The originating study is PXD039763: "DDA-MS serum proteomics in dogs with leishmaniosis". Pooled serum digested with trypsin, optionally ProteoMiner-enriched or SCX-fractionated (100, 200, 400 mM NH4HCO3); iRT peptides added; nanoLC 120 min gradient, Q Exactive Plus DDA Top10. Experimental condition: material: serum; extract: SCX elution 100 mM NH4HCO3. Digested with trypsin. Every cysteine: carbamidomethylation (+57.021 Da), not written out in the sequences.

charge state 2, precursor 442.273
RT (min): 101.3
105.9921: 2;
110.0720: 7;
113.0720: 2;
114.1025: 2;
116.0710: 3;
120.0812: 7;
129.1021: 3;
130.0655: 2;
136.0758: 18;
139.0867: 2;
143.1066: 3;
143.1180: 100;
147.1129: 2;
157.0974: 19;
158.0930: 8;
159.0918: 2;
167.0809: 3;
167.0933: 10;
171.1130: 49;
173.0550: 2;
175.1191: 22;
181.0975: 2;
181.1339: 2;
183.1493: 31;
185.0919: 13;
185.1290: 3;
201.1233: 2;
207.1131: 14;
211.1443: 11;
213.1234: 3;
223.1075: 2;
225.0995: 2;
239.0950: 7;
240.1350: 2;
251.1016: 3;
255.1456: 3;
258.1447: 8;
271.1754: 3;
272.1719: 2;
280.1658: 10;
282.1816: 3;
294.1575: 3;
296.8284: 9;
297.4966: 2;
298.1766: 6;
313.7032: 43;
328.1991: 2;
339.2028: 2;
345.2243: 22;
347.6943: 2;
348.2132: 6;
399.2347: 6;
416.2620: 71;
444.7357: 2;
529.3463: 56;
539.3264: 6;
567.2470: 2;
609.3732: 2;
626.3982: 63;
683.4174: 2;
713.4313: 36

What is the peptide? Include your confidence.
1) GLSPLAGLR	99%

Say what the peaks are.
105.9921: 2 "?";
110.0720: 7 "?";
113.0720: 2 "?";
114.1025: 2 "?";
116.0710: 3 "?";
120.0812: 7 "?";
129.1021: 3 "?";
130.0655: 2 "?";
136.0758: 18 "?";
139.0867: 2 "?";
143.1066: 3 "?";
143.1180: 100 "a2";
147.1129: 2 "?";
157.0974: 19 "internal SP-28";
158.0930: 8 "y1-17";
159.0918: 2 "?";
167.0809: 3 "internal SP-18";
167.0933: 10 "?";
171.1130: 49 "b2";
173.0550: 2 "?";
175.1191: 22 "y1";
181.0975: 2 "?";
181.1339: 2 "?";
183.1493: 31 "internal PL-28";
185.0919: 13 "internal SP";
185.1290: 3 "internal LA";
201.1233: 2 "internal LS";
207.1131: 14 "?";
211.1443: 11 "internal PL";
213.1234: 3 "?";
223.1075: 2 "?";
225.0995: 2 "?";
239.0950: 7 "?";
240.1350: 2 "b3-18";
251.1016: 3 "?";
255.1456: 3 "?";
258.1447: 8 "b3";
271.1754: 3 "y2-17";
272.1719: 2 "?";
280.1658: 10 "internal LSP-18";
282.1816: 3 "internal PLA";
294.1575: 3 "?";
296.8284: 9 "?";
297.4966: 2 "?";
298.1766: 6 "internal LSP";
313.7032: 43 "y6(2+)";
328.1991: 2 "y3-17";
339.2028: 2 "internal PLAG";
345.2243: 22 "y3";
347.6943: 2 "?";
348.2132: 6 "y7-18(2+)";
399.2347: 6 "y4-17";
416.2620: 71 "y4";
444.7357: 2 "?";
529.3463: 56 "y5";
539.3264: 6 "?";
567.2470: 2 "?";
609.3732: 2 "y6-17";
626.3982: 63 "y6";
683.4174: 2 "?";
713.4313: 36 "y7"

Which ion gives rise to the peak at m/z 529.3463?
The ion observed at m/z 529.3463 is y5. It represents the last 5 residues (LAGLR), charge 1+.